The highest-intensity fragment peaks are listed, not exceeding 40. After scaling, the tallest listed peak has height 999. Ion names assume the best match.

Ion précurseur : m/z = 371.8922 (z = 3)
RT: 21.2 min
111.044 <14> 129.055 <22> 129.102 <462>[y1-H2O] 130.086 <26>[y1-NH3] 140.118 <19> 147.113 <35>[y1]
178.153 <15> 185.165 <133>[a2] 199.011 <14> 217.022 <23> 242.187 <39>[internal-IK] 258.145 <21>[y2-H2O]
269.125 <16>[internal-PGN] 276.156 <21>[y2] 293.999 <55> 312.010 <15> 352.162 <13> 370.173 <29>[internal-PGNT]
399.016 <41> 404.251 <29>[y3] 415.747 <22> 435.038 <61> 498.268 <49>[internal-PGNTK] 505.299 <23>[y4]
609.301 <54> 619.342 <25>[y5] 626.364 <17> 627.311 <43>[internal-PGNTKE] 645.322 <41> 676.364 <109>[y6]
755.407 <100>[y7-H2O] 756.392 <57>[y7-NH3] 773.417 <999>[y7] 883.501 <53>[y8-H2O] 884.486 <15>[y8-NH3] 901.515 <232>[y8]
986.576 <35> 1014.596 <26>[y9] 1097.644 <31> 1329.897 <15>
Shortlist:
1. VIKPGNTKEK, 0.99
Monoisotopic mass: 1112.6554 Da; Error: -0.5 ppm; Backbone bonds with an ion: 9 of 9; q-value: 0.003; Source protein: F-box only protein 46 (FBXO46, Q6PJ61); Protein positions: 91-100; Precursor neutral mass: 1112.655 Da; Residues whose order the peaks leave open: none

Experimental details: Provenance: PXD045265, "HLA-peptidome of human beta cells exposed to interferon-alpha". This sample is of Homo sapiens origin. Recorded for this sample: strain: ECN90 beta-cell line; material: pancreatic beta cells; treatment: interferon-alpha; fraction: even HPLC fractions pool. These are peptides measured without any protease digest. MS instrument: Q Exactive HF.